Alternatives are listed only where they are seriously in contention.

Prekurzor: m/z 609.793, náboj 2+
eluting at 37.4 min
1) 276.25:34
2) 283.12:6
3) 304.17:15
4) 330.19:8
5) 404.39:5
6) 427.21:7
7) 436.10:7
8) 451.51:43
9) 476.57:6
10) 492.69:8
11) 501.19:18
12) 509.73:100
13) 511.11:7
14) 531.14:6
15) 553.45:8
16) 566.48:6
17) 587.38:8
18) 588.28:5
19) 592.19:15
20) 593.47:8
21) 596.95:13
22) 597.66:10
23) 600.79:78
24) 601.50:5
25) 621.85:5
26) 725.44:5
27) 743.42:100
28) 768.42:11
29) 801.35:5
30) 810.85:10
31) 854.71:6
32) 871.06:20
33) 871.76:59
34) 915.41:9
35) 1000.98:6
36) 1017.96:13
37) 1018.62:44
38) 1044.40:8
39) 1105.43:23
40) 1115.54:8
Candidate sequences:
1. LSFQEYFER [0.99]
Mods: none; Calculated mass: 1217.5717 Da; Intensity explained: 70%; Cleavages seen: 7 of 8; Observed mass: 1217.571 Da; Residues the ladder does not order: E5-Y6
Peak labels: y2 +ER (304.17); y3 +F (451.51); y5 +EY (743.42); y6 +Q (871.76); y7 +F (1018.62); y7^2 (509.73); y8 +S (1105.43); y8^2 (553.45); b6 (768.42); b7 +F (915.41); b8 +E (1044.40); y5-H2O (725.44); y6-H2O^2 (427.21); b3-H2O (330.19); b5-H2O (587.38); precursor-H2O^2 (600.79)

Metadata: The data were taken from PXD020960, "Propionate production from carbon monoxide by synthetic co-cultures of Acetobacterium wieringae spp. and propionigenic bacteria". Organisms in this study: Acetobacterium wieringae and Anaerotignum neopropionicum DSM 3847. Cell pellets lysed in SDS buffer with sonication; 60 µg protein run shortly on SDS-PAGE, lane cut into four slices, reduced, alkylated, in-gel trypsin digested, C18 cleanup; nanoLC C18 reversed phase, LTQ-Orbitrap XL positive mode, data-dependent CID MS/MS, label-free quantitation. Recorded for this sample: strain: Acetobacterium wieringae strain JM + Anaerotignum neopropionicum DSM 3847; material: cell pellet; treatment: carbon monoxide with 20 mM acetate; medium: basal medium with 1 mM formate, 0.1 g/L yeast extract, 20 mM acetate, CO/N2/CO2 (50:30:20) headspace; time: day 4; extract: SDS lysate, in-gel trypsin digest; fraction: gel slice 1. Enzymatic digestion was performed using trypsin. Fragmentation mode: CID. MS2 resolution: low (0.5 m/z tolerance).